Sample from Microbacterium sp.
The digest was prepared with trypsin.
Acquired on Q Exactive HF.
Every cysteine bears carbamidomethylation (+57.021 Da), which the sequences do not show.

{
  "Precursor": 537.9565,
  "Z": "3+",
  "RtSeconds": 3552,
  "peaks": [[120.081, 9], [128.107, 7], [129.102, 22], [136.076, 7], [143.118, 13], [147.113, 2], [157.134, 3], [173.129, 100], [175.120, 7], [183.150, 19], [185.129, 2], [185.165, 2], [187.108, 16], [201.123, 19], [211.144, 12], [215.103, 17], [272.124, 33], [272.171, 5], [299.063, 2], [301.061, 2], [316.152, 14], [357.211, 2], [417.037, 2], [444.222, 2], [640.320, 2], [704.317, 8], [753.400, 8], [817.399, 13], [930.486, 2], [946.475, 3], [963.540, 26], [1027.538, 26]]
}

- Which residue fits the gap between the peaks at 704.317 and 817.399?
  The distance between the peaks is 113.082, which fits the residue mass of leucine or isoleucine (L/I), 113.084.

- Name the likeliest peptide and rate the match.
  TVDVGIPILSM(ox)HSAR
Reliability: 0.99
Alternatives: none

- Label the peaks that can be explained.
  173.129 = a2; 175.120 = y1; 183.150 = internal IP-CO; 187.108 = internal VD-CO; 201.123 = b2; 211.144 = internal IP; 215.103 = internal VD; 272.124 = internal DVG; 316.152 = b3; 640.320 = y6-CH4SO; 704.317 = y6; 753.400 = y7-CH4SO; 817.399 = y7; 930.486 = y8; 963.540 = y9-CH4SO; 1027.538 = y9

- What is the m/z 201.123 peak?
  mz=201.123; ion=b2; description=the first 2 residues (TV), charge 1+

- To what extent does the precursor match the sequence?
  That is an error of +1.6 ppm, since the calculated m/z is 537.9556.